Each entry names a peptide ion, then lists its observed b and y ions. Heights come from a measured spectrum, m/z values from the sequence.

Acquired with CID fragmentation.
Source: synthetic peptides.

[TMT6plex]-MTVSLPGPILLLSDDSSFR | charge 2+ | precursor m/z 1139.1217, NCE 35
361.2107/0.05 "b1"
462.2584/0.10 "b2"
496.2514/0.17 "y4"
561.3268/0.16 "b3"
611.2784/0.11 "y5"
648.3588/0.36 "b4"
726.3053/0.02 "y6"
761.4429/0.32 "b5"
813.3373/0.06 "y7"
858.4957/0.02 "b6"
915.5171/0.03 "b7"
926.4214/0.06 "y8"
1039.5055/0.05 "y9"
1152.5895/0.04 "y10"
1238.7380/0.03 "b10"
1351.8220/0.03 "b11"
1362.7263/0.06 "y12"
1419.7478/0.06 "y13"
1464.9061/0.03 "b12"
1516.8005/1.00 "y14"
1629.8846/0.07 "y15"
1666.9651/0.07 "b14"
1716.9166/0.14 "y16"
1781.9921/0.08 "b15"
1815.9851/0.03 "y17"
1917.0327/0.05 "y18"

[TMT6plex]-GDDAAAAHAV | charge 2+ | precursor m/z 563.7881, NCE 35
326.1823/0.08 "y3"
397.2194/0.02 "y4"
402.2186/0.03 "b2"
468.2565/0.02 "y5"
469.7301/1.00 "b8 2+"
505.2487/0.97 "b9 2+"
517.2455/0.10 "b3"
588.2827/0.02 "b4"
610.3307/0.05 "y7"
659.3198/0.07 "b5"
725.3577/0.01 "y8"
730.3569/0.15 "b6"
801.3940/0.63 "b7"

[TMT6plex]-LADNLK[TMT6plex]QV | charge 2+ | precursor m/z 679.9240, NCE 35
343.2543/0.18 "b1"
358.7470/0.02 "y4 2+"
414.2914/0.12 "b2"
529.3184/1.00 "b3"
557.3552/0.60 "b6 2+"
603.4027/0.15 "y3"
621.3845/0.87 "b7 2+"
643.3613/0.10 "b4"
716.4868/0.08 "y4"
756.4453/0.09 "b5"
830.5297/0.85 "y5"
945.5566/0.17 "y6"
1016.5938/0.32 "y7"
1113.7032/0.02 "b6"

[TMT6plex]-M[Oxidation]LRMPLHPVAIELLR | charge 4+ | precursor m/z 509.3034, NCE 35
175.1190/0.02 "y1"
375.5472/0.07 "b7 3+"
401.2871/0.04 "y3"
407.8981/0.03 "b8 3+"
419.9274/0.03 "y11 3+"
440.9209/0.22 "b9 3+"
455.7896/0.50 "y8 2+"
464.5999/0.14 "b10 3+"
490.2897/0.02 "b2"
494.2877/0.12 "b6 2+"
524.3191/0.01 "y9 2+"
530.3297/0.26 "y4"
545.3088/0.05 "b12 3+"
562.8171/1.00 "b7 2+"
583.0035/0.02 "b13 3+"
620.6982/0.02 "b14 3+"
629.3875/0.01 "y11 2+"
643.4138/0.09 "y5"
660.8777/0.02 "b9 2+"
696.3963/0.04 "b10 2+"
714.4509/0.43 "y6"
813.5193/0.04 "y7"
817.4596/0.02 "b12 2+"
910.5720/0.03 "y8"

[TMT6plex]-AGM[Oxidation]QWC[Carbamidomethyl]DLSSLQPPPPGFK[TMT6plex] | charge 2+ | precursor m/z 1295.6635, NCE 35
376.2757/0.01 "y1"
523.3442/0.01 "y2"
580.3656/0.04 "y3"
677.4184/0.10 "y4"
774.4711/0.43 "y5"
819.4021/0.02 "b5"
871.5239/0.22 "y6"
968.5767/1.00 "y7"
979.4327/0.01 "b6"
1094.4597/0.10 "b7"
1096.6353/0.02 "y8"
1207.5437/0.06 "b8"
1209.7194/0.02 "y9"
1381.6078/0.03 "b10"
1383.7833/0.03 "y11"
1494.6919/0.07 "b11"
1496.8674/0.06 "y12"
1611.8944/0.01 "y13"
1622.7505/0.66 "b12"
1719.8032/0.04 "b13"
1816.8560/0.01 "b14"

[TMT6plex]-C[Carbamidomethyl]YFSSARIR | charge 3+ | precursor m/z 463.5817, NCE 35
175.1190/0.28 "y1"
222.6557/0.02 "y3 2+"
258.1743/0.05 "y4 2+"
288.2030/0.16 "y2"
301.6903/0.06 "y5 2+"
345.2063/0.27 "y6 2+"
390.2009/0.33 "b1"
418.7405/0.09 "y7 2+"
444.3041/0.17 "y3"
500.2722/0.25 "y8 2+"
515.3412/0.08 "y4"
551.2711/1.00 "b7 2+"
553.2642/0.86 "b2"
602.3733/0.08 "y5"
607.8131/0.38 "b8 2+"
689.4053/0.08 "y6"
700.3326/0.25 "b3"
787.3646/0.08 "b4"
836.4737/0.02 "y7"
874.3967/0.03 "b5"
945.4338/0.03 "b6"

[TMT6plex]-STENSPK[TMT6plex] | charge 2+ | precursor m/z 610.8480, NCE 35
317.2022/0.16 "b1"
376.2757/0.35 "y1"
402.2267/0.01 "y5 2+"
418.2499/0.11 "b2"
452.7505/0.06 "y6 2+"
473.3285/1.00 "y2"
547.2925/0.64 "b3"
560.3605/0.27 "y3"
661.3354/0.37 "b4"
674.4034/0.53 "y4"
748.3675/0.65 "b5"
803.4460/0.23 "y5"
845.4202/0.06 "b6"
904.4937/0.30 "y6"

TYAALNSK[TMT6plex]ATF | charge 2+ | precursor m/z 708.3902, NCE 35
265.1183/0.06 "b2"
267.1339/0.06 "y2"
336.1554/0.09 "b3"
338.1711/0.04 "y3"
407.1925/0.12 "b4"
448.7556/0.02 "y6 2+"
505.2976/0.02 "y7 2+"
520.2766/0.18 "b5"
539.8083/0.19 "b8 2+"
540.8162/0.11 "y8 2+"
575.3269/0.40 "b9 2+"
576.3347/0.29 "y9 2+"
625.8508/1.00 "b10 2+"
634.3195/0.31 "b6"
657.8664/0.02 "y10 2+"
695.4290/0.14 "y4"
721.3515/0.03 "b7"
782.4610/0.25 "y5"
896.5039/0.52 "y6"
1009.5880/0.21 "y7"
1078.6094/0.20 "b8"
1080.6251/0.13 "y8"
1149.6465/0.13 "b9"
1151.6622/0.07 "y9"

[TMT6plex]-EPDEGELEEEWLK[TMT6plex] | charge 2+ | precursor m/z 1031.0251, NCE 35
359.2128/0.53 "b1"
376.2757/0.43 "y1"
456.2656/0.03 "b2"
489.3598/0.27 "y2"
571.2925/1.00 "b3"
675.4391/0.59 "y3"
700.3351/0.33 "b4"
745.8824/0.01 "y10 2+"
757.3566/0.08 "b5"
803.3959/0.02 "y11 2+"
804.4817/0.40 "y4"
851.9223/0.25 "y12 2+"
886.3992/0.39 "b6"
933.5243/0.44 "y5"
999.4832/0.20 "b7"
1062.5669/0.26 "y6"
1128.5258/0.31 "b8"
1175.6510/0.38 "y7"
1257.5684/0.27 "b9"
1304.6936/0.06 "y8"
1361.7150/0.47 "y9"
1386.6110/0.47 "b10"
1490.7576/0.71 "y10"
1572.6903/0.18 "b11"
1605.7845/0.04 "y11"
1685.7744/0.26 "b12"
1702.8373/0.85 "y12"

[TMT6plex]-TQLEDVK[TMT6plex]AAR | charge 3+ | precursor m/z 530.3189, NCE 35
175.1190/0.19 "y1"
246.1561/0.02 "y2"
317.1932/0.02 "y3"
331.2179/0.03 "b1"
337.7292/0.03 "y4 2+"
387.2634/1.00 "y5 2+"
444.7769/0.29 "y6 2+"
459.2765/0.09 "b2"
509.2982/0.12 "y7 2+"
565.8402/0.07 "y8 2+"
572.3605/0.10 "b3"
629.8694/0.07 "y9 2+"
636.8818/0.18 "b7 2+"
672.4004/0.30 "b8 2+"
674.4510/0.02 "y4"
701.4031/0.16 "b4"
707.9189/0.47 "b9 2+"
773.5195/0.05 "y5"
816.4301/0.55 "b5"
888.5464/0.01 "y6"
915.4985/0.02 "b6"

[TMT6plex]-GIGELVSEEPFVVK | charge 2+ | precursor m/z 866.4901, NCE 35
246.1812/0.02 "y2"
345.2496/0.14 "y3"
400.2757/0.08 "b2"
457.2972/0.03 "b3"
492.3181/0.08 "y4"
517.2819/0.01 "y9 2+"
573.8239/0.12 "y10 2+"
586.3398/0.23 "b4"
589.3708/0.35 "y5"
638.3452/0.02 "y11 2+"
666.8559/0.01 "y12 2+"
699.4238/0.18 "b5"
718.4134/0.12 "y6"
723.3979/0.04 "y13 2+"
798.4922/0.58 "b6"
847.4560/0.06 "y7"
885.5243/0.07 "b7"
934.4880/0.13 "y8"
1014.5669/0.41 "b8"
1033.5564/0.07 "y9"
1143.6095/1.00 "b9"
1146.6405/0.13 "y10"
1240.6622/0.03 "b10"
1275.6831/0.08 "y11"
1332.7046/0.05 "y12"
1387.7307/0.21 "b11"
1445.7886/0.03 "y13"
1486.7991/0.18 "b12"
1585.8674/0.07 "b13"

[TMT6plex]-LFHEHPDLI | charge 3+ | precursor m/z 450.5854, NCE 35
132.1019/0.01 "y1"
245.1860/0.03 "y2"
378.7157/0.03 "b4 2+"
457.2657/0.02 "y4"
490.3227/0.01 "b2"
553.2850/0.40 "b7 2+"
609.8271/1.00 "b8 2+"
627.3816/0.02 "b3"
756.4242/0.01 "b4"

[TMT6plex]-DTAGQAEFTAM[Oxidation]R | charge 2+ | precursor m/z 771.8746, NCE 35
345.1971/0.46 "b1"
393.1915/0.01 "y3"
446.2448/0.22 "b2"
494.2391/0.02 "y4"
517.2819/0.25 "b3"
574.3034/0.15 "b4"
641.3076/0.31 "y5"
702.3620/0.43 "b5"
773.3991/0.09 "b6"
841.3873/0.10 "y7"
902.4417/1.00 "b7"
969.4459/0.04 "y8"
1026.4673/0.18 "y9"
1049.5101/0.25 "b8"
1097.5044/0.10 "y10"
1150.5577/0.18 "b9"
1198.5521/0.25 "y11"
1221.5948/0.17 "b10"
1368.6302/0.08 "b11"

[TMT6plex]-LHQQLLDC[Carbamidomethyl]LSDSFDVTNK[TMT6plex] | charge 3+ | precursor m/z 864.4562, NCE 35
343.2543/0.02 "b1"
368.7188/0.08 "b4 2+"
376.2757/0.12 "y1"
425.2608/0.14 "b5 2+"
476.7687/0.01 "y6 2+"
480.3132/0.05 "b2"
481.8029/0.06 "b6 2+"
490.3187/0.25 "y2"
539.3163/0.23 "b7 2+"
591.3663/0.79 "y3"
608.3718/0.04 "b3"
619.3317/0.21 "b8 2+"
621.3142/0.02 "y9 2+"
675.8737/0.15 "b9 2+"
677.8562/0.02 "y10 2+"
690.4348/0.24 "y4"
719.3897/0.14 "b10 2+"
736.4304/0.04 "b4"
757.8715/0.02 "y11 2+"
776.9032/0.56 "b11 2+"
805.4617/0.44 "y5"
820.4192/0.41 "b12 2+"
849.5144/0.08 "b5"
871.9271/0.04 "y13 2+"
893.9534/0.11 "b13 2+"
928.4691/0.01 "y14 2+"
951.4669/0.85 "b14 2+"
952.5301/0.70 "y6"
962.5984/0.08 "b6"
992.4984/0.07 "y15 2+"
1001.0011/1.00 "b15 2+"
1039.5621/0.17 "y7"
1051.5249/0.27 "b16 2+"
1056.5277/0.02 "y16 2+"
1077.6254/0.11 "b7"
1108.5464/0.18 "b17 2+"
1125.0571/0.01 "y17 2+"
1154.5891/0.11 "y8"
1237.6560/0.01 "b8"
1241.6211/0.14 "y9"
1350.7401/0.03 "b9"
1354.7052/0.01 "y10"
1514.7358/0.02 "y11"
1629.7628/0.01 "y12"